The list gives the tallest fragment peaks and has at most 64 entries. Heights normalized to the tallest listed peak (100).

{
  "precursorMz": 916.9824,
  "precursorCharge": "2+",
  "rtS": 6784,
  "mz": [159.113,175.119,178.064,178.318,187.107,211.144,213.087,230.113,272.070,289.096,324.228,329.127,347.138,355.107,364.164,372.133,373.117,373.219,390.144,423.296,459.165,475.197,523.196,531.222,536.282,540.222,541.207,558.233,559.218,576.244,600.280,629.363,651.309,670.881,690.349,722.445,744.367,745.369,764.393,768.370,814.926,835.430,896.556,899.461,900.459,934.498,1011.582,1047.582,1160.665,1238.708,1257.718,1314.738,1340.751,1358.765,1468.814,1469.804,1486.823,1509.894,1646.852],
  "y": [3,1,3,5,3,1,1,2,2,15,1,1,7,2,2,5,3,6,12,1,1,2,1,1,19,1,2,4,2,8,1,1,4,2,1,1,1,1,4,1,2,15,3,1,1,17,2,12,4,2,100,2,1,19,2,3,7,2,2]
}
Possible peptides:
* SVC[Carbamidomethyl]QTPIIVALDYPTR	99%
Elemental formula: C81H133N21O25S
Mass error: +0.0 ppm
Matched intensity: 88%
Bonds covered: 13 of 15
Order not fixed by the main ion series: S1-V2, P14-T15
Annotation: y11 1257.718, y4 536.282, y12 1358.765, y8 934.498, y7 835.430, internal-C[Carbamidomethyl]Q 289.096, y9 1047.582, internal-C[Carbamidomethyl]QT 390.144, b5 576.244, y13 1486.823, b3 347.138, y3 373.219, internal-C[Carbamidomethyl]QT-H2O 372.133, y6 764.393, y5 651.309, b5-H2O 558.233, y10 1160.665, a2 159.113, b2 187.107, y13-NH3 1469.804, y14 1646.852, b5-NH3 559.218, b4 475.197, y13-H2O 1468.814, internal-QT 230.113, y12-H2O²⁺ 670.881, y14-H2O²⁺ 814.926, internal-PI 211.144, internal-PII 324.228, b3-H2O 329.127, y1 175.119, b7-H2O 768.370, y11²⁺ 629.363, b8 899.461, y12-H2O 1340.751, internal-PIIV 423.296

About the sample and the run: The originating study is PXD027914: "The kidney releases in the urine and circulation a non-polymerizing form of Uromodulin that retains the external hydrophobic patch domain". Experimental condition: organism: Homo sapiens; method: Orbitrap Fusion Lumos, trypsin digest, EThcD. The peptides come from proteins digested with trypsin. MS2 fragmentation method: HCD.